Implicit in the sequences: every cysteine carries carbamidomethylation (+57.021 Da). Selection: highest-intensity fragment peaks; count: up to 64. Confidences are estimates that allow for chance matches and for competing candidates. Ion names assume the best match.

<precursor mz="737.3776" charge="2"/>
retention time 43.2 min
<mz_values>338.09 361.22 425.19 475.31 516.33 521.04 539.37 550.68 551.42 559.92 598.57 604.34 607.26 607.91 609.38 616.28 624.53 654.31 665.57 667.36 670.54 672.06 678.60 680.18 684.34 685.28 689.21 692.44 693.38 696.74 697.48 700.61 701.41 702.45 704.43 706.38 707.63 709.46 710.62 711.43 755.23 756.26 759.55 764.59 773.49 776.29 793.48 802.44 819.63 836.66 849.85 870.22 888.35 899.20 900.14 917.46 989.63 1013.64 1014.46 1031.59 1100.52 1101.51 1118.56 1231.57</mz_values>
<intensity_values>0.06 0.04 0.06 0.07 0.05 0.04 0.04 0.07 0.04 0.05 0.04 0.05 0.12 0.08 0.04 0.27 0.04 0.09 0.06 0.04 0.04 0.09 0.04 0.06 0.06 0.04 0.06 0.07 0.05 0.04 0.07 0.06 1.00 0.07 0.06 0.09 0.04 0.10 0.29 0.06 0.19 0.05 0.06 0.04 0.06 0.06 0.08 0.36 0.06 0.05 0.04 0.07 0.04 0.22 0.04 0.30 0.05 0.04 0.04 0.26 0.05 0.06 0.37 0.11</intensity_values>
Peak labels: y3 361.22, y4 475.31, y5 604.34, y6 701.41, y7 802.44, y8 917.46, y9 1031.59, y10 1118.56, y11 1231.57, y11^2 616.28, b7 773.49, y6-17 684.34, y10-18 1100.52, y10-17 1101.51, y11-18^2 607.26, b4-18 425.19, b5-18 539.37, b6-18 654.31, b7-18 755.23, y6 isotope 702.45
Call: ELLSNDTPENTLK (prob. 0.99)
Modified residues: none
Formula: C62H104N16O25
Precursor error: +3.3 ppm
Bond coverage: 9 of 12
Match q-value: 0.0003
Order not shown by the fragments: E1-L2, T11-K13

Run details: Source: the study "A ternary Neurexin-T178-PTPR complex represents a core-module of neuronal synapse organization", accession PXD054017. Organisms in this study: Mus musculus and Rattus norvegicus. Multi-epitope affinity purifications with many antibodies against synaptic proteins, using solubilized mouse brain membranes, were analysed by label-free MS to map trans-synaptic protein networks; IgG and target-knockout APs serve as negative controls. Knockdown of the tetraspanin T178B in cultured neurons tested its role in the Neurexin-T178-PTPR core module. Conditions of this sample: material: brain membrane fraction; treatment: affinity purification with anti-CAC1E; method: Orbitrap Elite, CID top10. Cleaved with trypsin. MS2 fragmentation method: CID. The fragment scans are low resolution (about ±0.5 m/z).